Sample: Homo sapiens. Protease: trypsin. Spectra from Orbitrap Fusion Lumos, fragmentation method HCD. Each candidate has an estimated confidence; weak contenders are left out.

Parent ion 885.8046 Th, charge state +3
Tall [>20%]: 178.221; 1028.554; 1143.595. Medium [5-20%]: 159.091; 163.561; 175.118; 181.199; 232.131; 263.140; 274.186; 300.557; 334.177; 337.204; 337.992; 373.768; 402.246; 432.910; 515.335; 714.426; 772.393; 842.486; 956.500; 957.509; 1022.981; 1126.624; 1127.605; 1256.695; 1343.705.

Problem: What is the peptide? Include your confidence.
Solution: GISGSAGK[GG]ALAVWSLDWQQALQVR
How sure: secure

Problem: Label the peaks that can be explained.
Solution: [(159.091, "imm W"), (175.118, "y1"), (274.186, "y2"), (402.246, "y3"), (515.335, "y4"), (714.426, "y6"), (772.393, "b8"), (842.486, "y7"), (956.500, "b10"), (1028.554, "y8"), (1126.624, "b12"), (1127.605, "b21 2+"), (1143.595, "y9"), (1256.695, "y10"), (1343.705, "y11")]